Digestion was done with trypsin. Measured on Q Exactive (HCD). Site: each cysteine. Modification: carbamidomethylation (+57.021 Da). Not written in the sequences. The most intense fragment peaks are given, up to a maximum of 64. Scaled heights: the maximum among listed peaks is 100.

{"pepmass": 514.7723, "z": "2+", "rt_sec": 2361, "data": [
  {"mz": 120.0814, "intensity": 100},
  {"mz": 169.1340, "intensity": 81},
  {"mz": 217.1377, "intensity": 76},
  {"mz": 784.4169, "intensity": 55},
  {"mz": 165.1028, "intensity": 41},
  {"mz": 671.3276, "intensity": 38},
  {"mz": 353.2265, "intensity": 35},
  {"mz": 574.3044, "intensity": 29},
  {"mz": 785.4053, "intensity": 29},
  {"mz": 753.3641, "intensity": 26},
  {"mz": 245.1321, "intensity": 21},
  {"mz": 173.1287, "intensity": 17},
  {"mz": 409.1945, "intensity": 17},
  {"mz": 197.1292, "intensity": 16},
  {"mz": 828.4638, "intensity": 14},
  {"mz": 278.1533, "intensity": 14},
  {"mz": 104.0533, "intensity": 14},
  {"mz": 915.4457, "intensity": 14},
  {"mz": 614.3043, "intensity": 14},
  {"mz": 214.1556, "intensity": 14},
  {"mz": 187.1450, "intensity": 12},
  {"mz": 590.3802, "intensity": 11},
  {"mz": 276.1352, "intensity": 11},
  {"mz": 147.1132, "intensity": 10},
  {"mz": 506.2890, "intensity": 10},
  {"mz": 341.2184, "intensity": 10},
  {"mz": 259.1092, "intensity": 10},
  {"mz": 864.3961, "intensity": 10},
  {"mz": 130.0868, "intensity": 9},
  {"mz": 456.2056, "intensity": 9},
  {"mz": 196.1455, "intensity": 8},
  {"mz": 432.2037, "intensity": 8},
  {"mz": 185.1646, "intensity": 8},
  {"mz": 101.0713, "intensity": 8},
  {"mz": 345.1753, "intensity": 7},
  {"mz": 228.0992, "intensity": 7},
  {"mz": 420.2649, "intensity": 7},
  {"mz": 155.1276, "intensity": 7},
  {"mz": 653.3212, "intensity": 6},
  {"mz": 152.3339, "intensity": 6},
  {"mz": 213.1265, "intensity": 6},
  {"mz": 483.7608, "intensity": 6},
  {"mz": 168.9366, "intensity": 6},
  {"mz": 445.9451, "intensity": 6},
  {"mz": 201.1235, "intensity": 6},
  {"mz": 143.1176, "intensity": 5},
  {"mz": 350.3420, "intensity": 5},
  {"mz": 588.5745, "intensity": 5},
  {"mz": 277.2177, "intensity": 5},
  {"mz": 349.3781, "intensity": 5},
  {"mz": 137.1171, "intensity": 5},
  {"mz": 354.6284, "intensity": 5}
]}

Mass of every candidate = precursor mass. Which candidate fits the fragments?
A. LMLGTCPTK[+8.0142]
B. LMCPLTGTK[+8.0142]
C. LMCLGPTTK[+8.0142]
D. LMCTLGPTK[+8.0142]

Final answer: A, LMLGTCPTK[+8.0142].

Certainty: 99%
Peak identities: 155.13 = y1, 353.23 = y3, 614.30 = y5, 671.33 = y6, 784.42 = y7, 915.45 = y8, 245.13 = b2, 137.12 = y1-H2O, 653.32 = y6-H2O, 217.14 = a2, 104.05 = imm(M)